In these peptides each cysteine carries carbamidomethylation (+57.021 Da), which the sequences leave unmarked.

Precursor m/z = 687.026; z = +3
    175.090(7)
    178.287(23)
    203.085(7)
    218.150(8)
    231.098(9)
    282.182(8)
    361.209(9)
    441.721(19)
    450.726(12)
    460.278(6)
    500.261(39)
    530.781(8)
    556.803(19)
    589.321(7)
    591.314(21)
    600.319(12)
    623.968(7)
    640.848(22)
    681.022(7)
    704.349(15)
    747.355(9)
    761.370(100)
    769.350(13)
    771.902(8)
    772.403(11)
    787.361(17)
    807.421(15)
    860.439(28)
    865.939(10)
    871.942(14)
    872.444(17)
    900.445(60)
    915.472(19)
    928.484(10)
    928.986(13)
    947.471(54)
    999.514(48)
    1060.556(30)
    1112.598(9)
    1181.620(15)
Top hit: DRVEDATLVLSVGDEVE(+14.02)AK
Confidence: 0.90
Mods: methylation on E17
Calculated monoisotopic mass: 2058.0481 Da
Explained intensity: 78%
Backbone bonds with an ion: 11 of 18
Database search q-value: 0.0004
From protein: Small ribosomal subunit protein bS1 (rpsA, P0AG69)
Residues: 486-504
Species: Escherichia coli
Measured neutral mass: 2058.056 Da
Residues whose order the peaks leave open: D1-T7, A18-K19
Interpreted peaks: 218.150 = y2 | 361.209 = y3 | 441.721 = b8-H2O^2 | 450.726 = b8^2 | 460.278 = y4 | 500.261 = b9^2 | 530.781 = y10^2 | 556.803 = b10^2 | 589.321 = y5 | 591.314 = b11-H2O^2 | 600.319 = b11^2 | 640.848 = b12-H2O^2 | 681.022 = p-H2O^3 | 704.349 = y6 | 761.370 = y7 | 769.350 = b7-H2O | 771.902 = y15-NH3^2 | 772.403 = y15-NH3^2 iso1 | 787.361 = b7 | 860.439 = y8 | 900.445 = b8 | 947.471 = y9 | 999.514 = b9 | 1060.556 = y10 | 1112.598 = b10 | 1181.620 = b11-H2O

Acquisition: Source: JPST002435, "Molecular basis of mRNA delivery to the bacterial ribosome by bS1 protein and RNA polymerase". The sample is from Escherichia coli. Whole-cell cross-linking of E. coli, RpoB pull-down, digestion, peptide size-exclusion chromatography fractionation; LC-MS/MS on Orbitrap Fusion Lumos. The sample: fraction: peptide SEC fraction 8. enzyme=trypsin. Instrument: Orbitrap Fusion Lumos; fragmentation: HCD.